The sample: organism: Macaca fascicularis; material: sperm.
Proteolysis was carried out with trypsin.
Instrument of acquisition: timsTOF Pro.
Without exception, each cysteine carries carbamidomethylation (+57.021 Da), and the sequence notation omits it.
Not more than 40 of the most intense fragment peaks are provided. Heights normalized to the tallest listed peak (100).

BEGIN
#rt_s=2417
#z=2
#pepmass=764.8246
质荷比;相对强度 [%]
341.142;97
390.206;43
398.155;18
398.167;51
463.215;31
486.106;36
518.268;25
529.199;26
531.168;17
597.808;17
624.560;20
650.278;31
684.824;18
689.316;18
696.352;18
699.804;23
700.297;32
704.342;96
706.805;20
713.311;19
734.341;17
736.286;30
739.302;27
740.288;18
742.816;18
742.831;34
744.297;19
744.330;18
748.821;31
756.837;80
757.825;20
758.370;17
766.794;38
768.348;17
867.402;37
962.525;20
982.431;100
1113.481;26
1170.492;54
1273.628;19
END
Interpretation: ETQGMN(deam)YWQGWK (prob. 0.99)
Modifications: deamidation on N6
Elemental formula: C69H93N17O21S
Calculated mass: 1527.6453 Da
Intensity explained: 45%
Neutral mass: 1527.635 Da
Residues whose order the peaks leave open: T2-Q3, G10-K12
Ion assignments: 982.431 = y7; 341.142 = b3-H2O; 704.342 = y5; 1170.492 = y9; 398.167 = b4-H2O; 390.206 = y3; 867.402 = y6; 700.297 = y11 2+; 529.199 = b5-H2O; 1113.481 = y8; 518.268 = y4